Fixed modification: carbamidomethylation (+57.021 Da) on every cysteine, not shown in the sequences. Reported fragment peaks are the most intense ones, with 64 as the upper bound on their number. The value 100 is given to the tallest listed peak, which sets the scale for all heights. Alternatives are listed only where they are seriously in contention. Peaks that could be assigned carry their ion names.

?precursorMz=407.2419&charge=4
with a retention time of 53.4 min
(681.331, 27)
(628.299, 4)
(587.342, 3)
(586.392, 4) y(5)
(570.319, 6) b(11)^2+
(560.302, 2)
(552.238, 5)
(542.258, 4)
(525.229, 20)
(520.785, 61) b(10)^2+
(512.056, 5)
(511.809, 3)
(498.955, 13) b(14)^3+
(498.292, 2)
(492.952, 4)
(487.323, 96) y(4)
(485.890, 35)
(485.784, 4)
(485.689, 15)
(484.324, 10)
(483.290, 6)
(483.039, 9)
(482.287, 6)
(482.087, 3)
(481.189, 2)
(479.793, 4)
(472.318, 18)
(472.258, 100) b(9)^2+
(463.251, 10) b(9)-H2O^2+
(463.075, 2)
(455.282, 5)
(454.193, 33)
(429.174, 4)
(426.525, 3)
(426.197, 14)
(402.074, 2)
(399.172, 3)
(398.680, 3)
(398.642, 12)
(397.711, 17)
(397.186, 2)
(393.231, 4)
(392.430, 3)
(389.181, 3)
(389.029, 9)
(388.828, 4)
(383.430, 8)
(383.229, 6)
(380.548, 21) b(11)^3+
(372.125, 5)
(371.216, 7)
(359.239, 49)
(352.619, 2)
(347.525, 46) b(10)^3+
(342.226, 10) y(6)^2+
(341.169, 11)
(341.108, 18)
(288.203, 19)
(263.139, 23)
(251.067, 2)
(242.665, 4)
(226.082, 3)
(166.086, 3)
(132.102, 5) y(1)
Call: AGHQIHVSLPVNKLL
Est. probability: 90%
Alternatives: -
Modifications: none; Theoretical neutral mass: 1624.9413 Da; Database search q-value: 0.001; Protein's organism: Chlamydomonas reinhardtii; Observed mass: 1624.938 Da; Order not shown by the fragments: A1-L9, N12-L14

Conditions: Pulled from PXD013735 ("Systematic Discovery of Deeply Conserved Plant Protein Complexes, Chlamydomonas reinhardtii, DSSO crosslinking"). Species: Chlamydomonas reinhardtii. Co-fractionation and crosslinking mass spectrometry to discover conserved protein complexes in Chlamydomonas reinhardtii. A native cell extract was separated by size exclusion chromatography. Each fraction was crosslinked with DSSO and digested with trypsin or chymotrypsin, and each digest was run twice. enzyme=chymotrypsin. Fragmentation by CID; spectra measured on Orbitrap Fusion Lumos.